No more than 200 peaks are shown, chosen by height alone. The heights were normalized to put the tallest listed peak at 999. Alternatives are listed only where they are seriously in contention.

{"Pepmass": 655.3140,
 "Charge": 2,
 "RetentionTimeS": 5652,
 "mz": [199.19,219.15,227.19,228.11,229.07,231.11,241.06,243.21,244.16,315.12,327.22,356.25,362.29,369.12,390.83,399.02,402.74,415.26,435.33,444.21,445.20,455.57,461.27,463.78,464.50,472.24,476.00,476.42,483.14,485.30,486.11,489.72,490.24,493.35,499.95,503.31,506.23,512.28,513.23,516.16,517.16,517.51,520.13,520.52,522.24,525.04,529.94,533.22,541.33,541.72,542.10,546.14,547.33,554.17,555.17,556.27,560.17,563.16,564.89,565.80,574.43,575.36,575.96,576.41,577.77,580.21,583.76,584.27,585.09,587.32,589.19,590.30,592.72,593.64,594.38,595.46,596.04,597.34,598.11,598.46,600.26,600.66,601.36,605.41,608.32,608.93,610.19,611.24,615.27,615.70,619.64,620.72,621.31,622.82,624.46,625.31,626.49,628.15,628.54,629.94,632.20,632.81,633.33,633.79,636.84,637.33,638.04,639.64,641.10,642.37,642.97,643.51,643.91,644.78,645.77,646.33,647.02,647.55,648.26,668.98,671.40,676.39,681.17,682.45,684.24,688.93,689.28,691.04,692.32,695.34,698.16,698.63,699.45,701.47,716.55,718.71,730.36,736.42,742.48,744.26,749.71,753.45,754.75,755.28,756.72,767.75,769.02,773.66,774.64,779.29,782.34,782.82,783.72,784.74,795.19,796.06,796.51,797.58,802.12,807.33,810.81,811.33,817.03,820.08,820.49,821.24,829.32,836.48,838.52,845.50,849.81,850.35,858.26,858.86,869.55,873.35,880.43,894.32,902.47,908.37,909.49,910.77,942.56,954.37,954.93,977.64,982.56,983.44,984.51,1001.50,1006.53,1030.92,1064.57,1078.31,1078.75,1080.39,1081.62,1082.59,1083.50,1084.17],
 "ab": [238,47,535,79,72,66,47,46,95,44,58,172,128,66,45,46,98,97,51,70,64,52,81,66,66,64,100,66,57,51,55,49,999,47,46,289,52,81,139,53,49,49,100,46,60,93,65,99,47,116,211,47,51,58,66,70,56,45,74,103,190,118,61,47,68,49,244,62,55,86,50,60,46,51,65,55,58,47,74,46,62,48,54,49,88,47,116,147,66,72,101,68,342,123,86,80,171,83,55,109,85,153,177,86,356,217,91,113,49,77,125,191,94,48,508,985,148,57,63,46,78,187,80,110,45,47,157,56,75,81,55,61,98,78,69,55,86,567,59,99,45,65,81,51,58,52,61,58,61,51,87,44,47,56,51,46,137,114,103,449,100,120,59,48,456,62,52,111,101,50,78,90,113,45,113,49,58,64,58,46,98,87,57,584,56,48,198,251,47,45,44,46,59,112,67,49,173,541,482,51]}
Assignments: {"199.19": "a2", "227.19": "b2", "244.16": "y2-H2O", "356.25": "b3", "485.30": "b4-H2O", "490.24": "y4", "503.31": "b4", "574.43": "b5", "621.31": "y5", "646.33": "p-H2O^2+", "671.40": "b6-H2O", "689.28": "b6", "736.42": "y6", "807.33": "y7", "820.49": "b7", "954.37": "y8", "1083.50": "y9"}
Leading candidate: LLEFADMPMSR, probability 0.99
Mods: none; Formula: C57H92N14O17S2; Monoisotopic mass: 1308.6206 Da; Error: -5.5 ppm; Intensity explained: 30%; Species: Prymnesium parvum; Order taken from the database: P8-R11

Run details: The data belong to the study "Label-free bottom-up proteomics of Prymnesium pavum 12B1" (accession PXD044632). The sample originates from Prymnesium parvum. Lyophilized cells lysed in urea/SDS buffer, sonicated, reduced (DTT), alkylated (IAA), trypsin digested; nanoLC C18 (150 mm) 183-min gradient, Orbitrap Fusion positive mode, data-dependent HCD with ion-trap MS2. Experimental condition: strain: 12B1; material: lyophilized cell pellet; extract: tryptic peptides (urea/SDS lysate). Protein cleavage by trypsin. Fragmentation: CID; instrument: Orbitrap Fusion. Fragments were measured at unit resolution, so match them within 0.5 m/z.